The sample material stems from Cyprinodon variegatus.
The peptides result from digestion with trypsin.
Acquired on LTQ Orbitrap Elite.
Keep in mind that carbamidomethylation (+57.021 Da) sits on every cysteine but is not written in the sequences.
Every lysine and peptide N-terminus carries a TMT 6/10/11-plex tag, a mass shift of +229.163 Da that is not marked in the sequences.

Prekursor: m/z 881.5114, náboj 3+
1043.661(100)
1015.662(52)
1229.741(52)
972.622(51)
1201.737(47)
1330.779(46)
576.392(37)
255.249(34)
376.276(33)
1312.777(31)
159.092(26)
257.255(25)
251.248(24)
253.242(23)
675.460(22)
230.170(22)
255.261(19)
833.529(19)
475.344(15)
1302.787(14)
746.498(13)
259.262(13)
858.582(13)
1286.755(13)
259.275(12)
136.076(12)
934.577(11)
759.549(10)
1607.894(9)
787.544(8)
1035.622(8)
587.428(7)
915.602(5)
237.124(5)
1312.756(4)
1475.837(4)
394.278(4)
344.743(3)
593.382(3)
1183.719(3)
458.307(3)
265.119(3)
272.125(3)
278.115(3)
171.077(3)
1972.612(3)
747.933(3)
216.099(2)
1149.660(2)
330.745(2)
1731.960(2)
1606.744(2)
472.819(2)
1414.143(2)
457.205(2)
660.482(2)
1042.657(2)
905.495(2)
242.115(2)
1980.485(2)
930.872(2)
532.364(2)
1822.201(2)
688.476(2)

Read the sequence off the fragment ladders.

Converting the precursor at m/z 881.5114 (3+) to neutral mass gives 2641.512 Da.

y ladder, read from the C-terminal end, beginning with water plus a proton (19.018):
y1 376.276: +357.258 = K(+229.16)
y2 475.344: +99.068 = V
y3 576.392: +101.048 = T
y4 675.460: +99.068 = V
y5 746.498: +71.038 = A
y6 833.529: +87.031 = S
y7 934.577: +101.048 = T
y8 1035.622: +101.045 = T
y9 1149.660: +114.038 = N
Interval from the last y ion to the full peptide (MH+): 1492.86 = an open gap

b ions: N-terminus first, starting mass one proton (1.007):
b1 587.428: +586.421 = K(+229.16) with the terminal +229.16
b2 688.476: +101.048 = T
b3 787.544: +99.068 = V
b4 858.582: +71.038 = A
b5 915.602: +57.020 = G
b6 972.622: +57.020 = G
b7 1043.661: +71.039 = A
b8 1229.741: +186.080 = W
b9 1330.779: +101.038 = T
b11 1607.894: +277.115 = a gap that could be N + Y

The complement of y 1149.660 lies 163.09 from b 1330.779: Y

So the match is KTVAGGAWTYNTTSAVTVK, and its mass works out to 2641.505 Da.

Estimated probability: 0.99
Peak identities: y1 at 376.276; y2 at 475.344; y3 at 576.392; y4 at 675.460; y5 at 746.498; y6 at 833.529; y7 at 934.577; y8 at 1035.622; y9 at 1149.660; b1 at 587.428; b2 at 688.476; b2^2+ at 344.743; b3 at 787.544; b3^2+ at 394.278; b4 at 858.582; b5 at 915.602; b5^2+ at 458.307; b6 at 972.622; b7 at 1043.661; b8 at 1229.741; b9 at 1330.779; b11 at 1607.894; b13^2+ at 905.495; b9-H2O at 1312.777; b10-H2O at 1475.837; a2 at 660.482; a3 at 759.549; a7 at 1015.662; a9 at 1302.787; NT internal at 216.099; TY-CO internal at 237.124; TY internal at 265.119; YN internal at 278.115; imm. Y at 136.076; imm. W at 159.092; cleaved tag at 230.170